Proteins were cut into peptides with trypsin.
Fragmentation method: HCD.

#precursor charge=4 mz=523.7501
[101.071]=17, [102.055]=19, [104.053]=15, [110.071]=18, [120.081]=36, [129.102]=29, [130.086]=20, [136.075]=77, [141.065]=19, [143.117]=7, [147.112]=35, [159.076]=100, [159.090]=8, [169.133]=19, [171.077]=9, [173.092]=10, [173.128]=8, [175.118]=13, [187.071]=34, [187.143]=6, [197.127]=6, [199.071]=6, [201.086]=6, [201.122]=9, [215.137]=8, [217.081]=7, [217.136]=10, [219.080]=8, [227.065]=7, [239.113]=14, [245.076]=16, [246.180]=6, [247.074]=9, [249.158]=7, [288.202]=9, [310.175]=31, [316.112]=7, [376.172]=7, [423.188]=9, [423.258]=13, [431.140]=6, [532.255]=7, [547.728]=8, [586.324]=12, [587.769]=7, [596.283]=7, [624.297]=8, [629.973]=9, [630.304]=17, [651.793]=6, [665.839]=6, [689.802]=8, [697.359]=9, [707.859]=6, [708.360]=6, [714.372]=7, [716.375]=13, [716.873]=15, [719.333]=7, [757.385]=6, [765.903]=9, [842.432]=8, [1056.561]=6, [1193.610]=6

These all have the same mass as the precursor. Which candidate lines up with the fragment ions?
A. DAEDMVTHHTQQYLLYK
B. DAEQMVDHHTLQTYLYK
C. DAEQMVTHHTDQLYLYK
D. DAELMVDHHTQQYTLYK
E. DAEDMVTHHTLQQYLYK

E.

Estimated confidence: 0.99
Ions assigned: 101.071 is imm(Q) | 102.055 is imm(E) | 104.053 is imm(M) | 110.071 is imm(H) | 129.102 is y1-H2O | 130.086 is y1-NH3 | 136.075 is imm(Y) | 147.112 is y1 | 159.076 is a2 | 173.092 is internal AE-CO | 173.128 is internal VT-CO | 187.071 is b2 | 187.143 is internal TL-CO | 197.127 is internal TL-H2O | 201.086 is internal AE | 201.122 is internal VT | 215.137 is internal TL | 217.081 is internal ED-CO | 219.080 is internal DM-CO | 227.065 is internal ED-H2O | 239.113 is internal TH | 245.076 is internal ED | 247.074 is internal DM | 310.175 is y2 | 316.112 is b3 | 376.172 is internal THH | 423.258 is y3 | 431.140 is b4 | 586.324 is y4 | 665.839 is y10^2+ | 689.802 is b12^2+ | 697.359 is y5-NH3 | 707.859 is y11-NH3^2+ | 708.360 is y11-NH3^2+ iso1 | 714.372 is y5 | 716.375 is y11^2+ | 716.873 is y11^2+ iso1 | 757.385 is y12-NH3^2+ | 765.903 is y12^2+ | 842.432 is y6 | 1056.561 is y8 | 1193.610 is y9